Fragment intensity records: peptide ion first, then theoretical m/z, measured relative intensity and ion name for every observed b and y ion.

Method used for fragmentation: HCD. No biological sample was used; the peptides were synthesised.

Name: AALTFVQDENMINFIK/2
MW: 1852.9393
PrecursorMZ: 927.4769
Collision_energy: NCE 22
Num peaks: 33
143.081 2 b(2)
147.113 19 y(1)
256.166 14 b(3)
260.197 17 y(2)
357.213 34 b(4)
407.265 18 y(3)
504.282 33 b(5)
521.308 54 y(4)
603.350 44 b(6)
626.306 2 y(10)(2+)
634.392 17 y(5)
675.840 7 y(11)(2+)
731.409 17 b(7)
749.374 10 y(12)(2+)
765.433 9 y(6)
799.898 31 y(13)(2+)
846.436 10 b(8)
856.440 20 y(14)(2+)
879.476 17 y(7)
891.958 1 y(15)(2+)
975.478 6 b(9)
1008.518 21 y(8)
1089.521 5 b(10)
1123.545 53 y(9)
1220.562 12 b(11)
1251.604 100 y(10)
1333.646 19 b(12)
1350.672 66 y(11)
1447.689 4 b(13)
1497.741 31 y(12)
1594.757 8 b(14)
1598.788 11 y(13)
1707.841 6 b(15)

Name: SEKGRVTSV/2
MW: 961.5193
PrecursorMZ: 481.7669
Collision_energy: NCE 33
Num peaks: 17
118.086 10 y(1)
205.118 19 y(2)
217.082 22 b(2)
279.653 3 b(5)(2+)
329.188 2 b(6)(2+)
373.730 48 y(7)(2+)
379.711 11 b(7)(2+)
423.227 8 b(8)(2+)
438.251 6 y(8)(2+)
558.299 7 b(5)
561.336 3 y(5)
618.357 100 y(6)
657.368 7 b(6)
746.452 91 y(7)
758.416 7 b(7)
845.448 5 b(8)
875.495 4 y(8)

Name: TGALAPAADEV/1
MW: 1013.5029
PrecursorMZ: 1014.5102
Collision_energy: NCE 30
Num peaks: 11
159.076 2 b(2)
230.114 10 b(3)
247.129 2 y(2)
343.198 7 b(4)
414.235 11 b(5)
433.193 3 y(4)
511.287 5 b(6)
582.325 4 b(7)
601.283 100 y(6)
653.362 4 b(8)
672.320 15 y(7)

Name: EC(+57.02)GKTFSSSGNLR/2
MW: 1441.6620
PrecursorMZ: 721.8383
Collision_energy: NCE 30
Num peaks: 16
175.119 9 y(1)
290.081 13 b(2)
347.102 6 b(3)
459.267 3 y(4)
475.197 6 b(4)
546.299 10 y(5)
548.791 11 y(10)(2+)
576.245 10 b(5)
577.302 19 y(11)(2+)
633.331 25 y(6)
657.317 35 y(12)(2+)
720.363 47 y(7)
867.432 61 y(8)
968.480 100 y(9)
1096.575 6 y(10)
1153.596 25 y(11)

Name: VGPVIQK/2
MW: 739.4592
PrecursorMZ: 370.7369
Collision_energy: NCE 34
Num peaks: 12
147.113 45 y(1)
157.097 34 b(2)
244.166 1 y(4)(2+)
254.150 69 b(3)
275.171 73 y(2)
292.692 87 y(5)(2+)
321.203 4 y(6)(2+)
353.218 15 b(4)
388.255 100 y(3)
487.324 67 y(4)
584.377 38 y(5)
641.398 85 y(6)

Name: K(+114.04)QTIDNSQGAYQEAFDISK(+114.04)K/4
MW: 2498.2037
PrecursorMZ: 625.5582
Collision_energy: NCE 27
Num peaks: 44
147.113 8 y(1)
295.187 4 y(4)(2+)
350.685 5 b(5)(2+)
352.701 4 y(5)(2+)
371.204 20 b(2)
389.251 9 y(2)
407.706 7 b(6)(2+)
426.235 15 y(6)(2+)
448.226 2 y(10)(3+)
451.222 42 b(7)(2+)
461.753 6 y(7)(2+)
472.251 15 b(3)
476.283 53 y(3)
515.252 10 b(8)(2+)
543.762 6 b(9)(2+)
562.609 3 y(14)(3+)
579.281 5 b(10)(2+)
585.336 24 b(4)
589.367 40 y(4)
590.304 10 y(9)(2+)
660.813 8 b(11)(2+)
671.836 29 y(10)(2+)
700.362 33 b(5)
704.394 75 y(5)
707.354 16 y(11)(2+)
724.842 5 b(12)(2+)
735.865 100 y(12)(2+)
789.363 15 b(13)(2+)
799.894 20 y(13)(2+)
814.405 28 b(6)
824.882 4 b(14)(2+)
843.410 14 y(14)(2+)
851.462 79 y(6)
900.432 3 y(15)(2+)
901.437 16 b(7)
922.499 35 y(7)
955.929 3 b(16)(2+)
957.945 6 y(16)(2+)
1029.496 3 b(8)
1051.542 32 y(8)
1157.555 4 b(10)
1179.600 7 y(9)
1320.618 2 b(11)
1342.664 3 y(10)

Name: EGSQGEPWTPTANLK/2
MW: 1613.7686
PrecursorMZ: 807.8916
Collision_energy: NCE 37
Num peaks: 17
147.113 7 y(1)
187.071 16 b(2)
260.197 7 y(2)
274.103 3 b(3)
374.240 17 y(3)
402.162 3 b(4)
445.277 17 y(4)
459.183 4 b(5)
514.282 2 y(9)(2+)
546.325 7 y(5)
588.226 2 b(6)
643.377 100 y(6)
744.425 28 y(7)
930.504 6 y(8)
1027.557 42 y(9)
1156.600 1 y(10)
1213.621 5 y(11)

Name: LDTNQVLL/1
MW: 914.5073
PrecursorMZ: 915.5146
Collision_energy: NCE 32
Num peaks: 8
229.118 24 b(2)
245.186 6 y(2)
330.166 20 b(3)
444.209 47 b(4)
472.313 3 y(4)
572.267 100 b(5)
671.336 54 b(6)
784.420 7 b(7)